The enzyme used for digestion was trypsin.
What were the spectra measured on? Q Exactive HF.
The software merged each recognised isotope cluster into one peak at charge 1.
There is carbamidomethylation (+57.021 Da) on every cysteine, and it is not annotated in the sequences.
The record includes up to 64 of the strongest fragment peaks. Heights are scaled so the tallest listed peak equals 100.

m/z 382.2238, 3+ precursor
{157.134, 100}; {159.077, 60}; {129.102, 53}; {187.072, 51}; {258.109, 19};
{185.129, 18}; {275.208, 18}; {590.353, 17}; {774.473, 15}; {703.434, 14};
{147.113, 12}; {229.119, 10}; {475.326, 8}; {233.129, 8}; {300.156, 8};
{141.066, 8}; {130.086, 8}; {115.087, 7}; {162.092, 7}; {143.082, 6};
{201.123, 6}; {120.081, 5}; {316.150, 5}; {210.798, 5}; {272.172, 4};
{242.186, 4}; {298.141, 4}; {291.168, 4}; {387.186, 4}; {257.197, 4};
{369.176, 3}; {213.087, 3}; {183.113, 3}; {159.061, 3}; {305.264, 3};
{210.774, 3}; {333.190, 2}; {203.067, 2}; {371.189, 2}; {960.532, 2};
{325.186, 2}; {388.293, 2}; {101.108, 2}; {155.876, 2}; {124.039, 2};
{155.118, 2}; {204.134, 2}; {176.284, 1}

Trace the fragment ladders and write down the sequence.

Precursor neutral mass is 1143.650 Da (m/z 382.2238, charge state 3+).

The y-ion series, read from the C-terminus, with a start of 19.018 (water plus a proton):
y1 147.113: +128.095 = K
y2 275.208: +128.095 = K
y3 388.293: +113.085 = L/I
y4 475.326: +87.033 = S
y5 590.353: +115.027 = D
y6 703.434: +113.081 = L/I
y7 774.473: +71.039 = A
y9 960.532: +186.059 = a gap that fits A + D, or E + G (order open)
End of the y ladder to MH+: 184.12 = a gap that fits A + L/I (order open)

b fragments, read from the N-terminus, starting with one proton (1.007):
b2 185.129: +184.122 = a gap that fits A + L/I (order open)
b3 300.156: +115.027 = maybe D
b4 371.189: +71.033 = A

So far the sequence reads <gap 184.122><gap 115.027>AALDSLKK, with masses in place of the unread parts. L is written for L/I.

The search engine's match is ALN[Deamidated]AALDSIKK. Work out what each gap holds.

184.122 = AL (calculated 184.121)
115.027 = N[Deamidated] (calculated 115.027)
Whole peptide: calculated 1143.650 Da, measured 1143.650.

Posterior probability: 99%
Fragment annotation: y_1 = 147.113; y_2 = 275.208; y_3 = 388.293; y_4 = 475.326; y_5 = 590.353; y_6 = 703.434; y_7 = 774.473; y_9 = 960.532; b_2 = 185.129; b_3 = 300.156; b_4 = 371.189; y_1-H2O = 129.102; y_1-NH3 = 130.086; y_2-H2O = 257.197; a_2 = 157.134; internal AA-CO = 115.087; internal AA = 143.082; internal N[Deamidated]A-CO = 159.077; internal SI-H2O = 183.113; internal N[Deamidated]A = 187.072; internal SI = 201.123; internal DS = 203.067; internal LN[Deamidated] = 229.119; internal IK = 242.186; internal N[Deamidated]AA = 258.109; internal LDS-H2O = 298.141; internal LDS = 316.150; internal ALDS = 387.186; immonium K = 101.108